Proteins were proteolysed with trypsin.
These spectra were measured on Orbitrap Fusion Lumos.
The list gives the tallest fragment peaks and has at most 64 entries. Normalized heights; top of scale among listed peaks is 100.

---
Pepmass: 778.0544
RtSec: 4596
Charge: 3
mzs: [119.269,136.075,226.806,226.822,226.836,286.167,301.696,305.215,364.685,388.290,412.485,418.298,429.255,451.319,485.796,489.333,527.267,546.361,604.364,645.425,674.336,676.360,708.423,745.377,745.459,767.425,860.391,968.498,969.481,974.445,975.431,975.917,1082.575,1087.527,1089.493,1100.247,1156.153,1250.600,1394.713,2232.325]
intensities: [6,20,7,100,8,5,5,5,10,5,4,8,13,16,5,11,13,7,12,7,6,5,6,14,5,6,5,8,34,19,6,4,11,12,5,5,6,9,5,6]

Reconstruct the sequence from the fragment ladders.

Precursor at m/z 778.0544 and 3+, hence neutral mass 2331.141 Da.

The y ions, taken from the C-terminus, build up from water plus a proton (19.018):
y(n) 527.267: +508.249 = a gap (residues unknown)
y(n) 674.336: +147.069 = F
y(n) 745.377: +71.041 = A
y(n) 860.391: +115.014 = D
y(n) 974.445: +114.054 = N
y(n) 1087.527: +113.082 = L/I
y(n) 1250.600: +163.073 = Y
Between the last y ion and the whole peptide (MH+): 1081.55 = a gap (residues unknown)

b series, N-terminal residue first, counted from a proton (1.007):
b1 418.298: +417.291 = L/I with the terminal +304.21
b2 489.333: +71.035 = A
b3 604.364: +115.031 = perhaps D
b4 767.425: +163.061 = Y
b6 969.481: +202.056 = a gap that may be D + S (this step gives no order)
b7 1082.575: +113.094 = L/I

What the steps support is (+304.21)-LA<115.031>Y<202.056>LYLNDAF<508.249>; they leave the rest open. L stands for leucine or isoleucine, which have the same mass.

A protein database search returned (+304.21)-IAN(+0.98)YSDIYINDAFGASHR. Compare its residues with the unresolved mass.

115.031: N(+0.98), 115.027 by calculation
202.056: SD, 202.059 by calculation
508.249: GASHR, 508.251 by calculation
The peptide's calculated mass is 2331.146 Da.

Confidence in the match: 99%
Assigned peaks:
y(5): 527.267
y(6) +F: 674.336
y(7) +A: 745.377
y(8) +D: 860.391
y(9) +N: 974.445
y(10) +I: 1087.527
y(11) +Y: 1250.600
b(1) +(+304.21)-I: 418.298
b(2) +A: 489.333
b(3) +N(+0.98): 604.364
b(4) +Y: 767.425
b(6) +SD: 969.481
b(7) +I: 1082.575
imm Y: 136.075
cleaved tag: 305.215